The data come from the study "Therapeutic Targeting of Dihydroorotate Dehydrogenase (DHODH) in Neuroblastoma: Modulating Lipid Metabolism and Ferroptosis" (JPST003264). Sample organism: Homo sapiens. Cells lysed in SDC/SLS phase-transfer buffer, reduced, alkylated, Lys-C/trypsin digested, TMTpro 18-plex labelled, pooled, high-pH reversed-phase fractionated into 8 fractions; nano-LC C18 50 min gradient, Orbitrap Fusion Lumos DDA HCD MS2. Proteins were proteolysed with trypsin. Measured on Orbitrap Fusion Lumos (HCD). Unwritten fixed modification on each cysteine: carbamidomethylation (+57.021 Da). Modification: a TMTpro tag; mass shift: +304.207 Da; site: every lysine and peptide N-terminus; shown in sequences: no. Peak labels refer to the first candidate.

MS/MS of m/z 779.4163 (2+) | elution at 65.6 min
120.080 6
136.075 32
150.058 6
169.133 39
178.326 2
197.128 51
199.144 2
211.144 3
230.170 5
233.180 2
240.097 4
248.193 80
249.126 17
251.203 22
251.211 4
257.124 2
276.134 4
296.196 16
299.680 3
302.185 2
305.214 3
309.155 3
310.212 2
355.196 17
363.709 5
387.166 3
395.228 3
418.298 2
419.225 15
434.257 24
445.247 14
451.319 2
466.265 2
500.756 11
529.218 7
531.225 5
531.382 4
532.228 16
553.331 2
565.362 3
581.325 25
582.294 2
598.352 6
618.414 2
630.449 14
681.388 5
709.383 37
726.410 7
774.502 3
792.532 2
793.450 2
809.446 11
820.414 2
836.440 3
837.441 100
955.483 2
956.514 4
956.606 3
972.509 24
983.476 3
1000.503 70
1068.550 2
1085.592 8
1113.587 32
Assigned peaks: 150.058 y1; 249.126 y2; 445.247 y4; 434.257 b1; 581.325 b2; 709.383 b3; 837.441 b4; 1000.503 b5; 1113.587 b6; 820.414 b4-NH3; 983.476 b5-NH3; 553.331 a2; 681.388 a3; 809.446 a4; 972.509 a5; 1085.592 a6; 169.133 int PV-CO; 197.128 int PV; 199.144 int VV; 211.144 int LP; 257.124 int QQ; 276.134 int FQ; 296.196 int PVV; 310.212 int LPV; 120.080 F immonium; 136.075 Y immonium; 305.214 tag ion
Peptide call: EFQQYLPVVM
Certainty: 0.99
Elemental formula: C67[13C]7H113N13[15N]2O19S
Calculated monoisotopic mass: 1556.8233 Da
Mass error: -3.4 ppm
Bonds covered: 8 of 9
Protein match: Importin-5 (IPO5, O00410)
Protein positions: 618-627
Taxon: Homo sapiens
Precursor neutral mass: 1556.818 Da
Specificity: one end was not made by the enzyme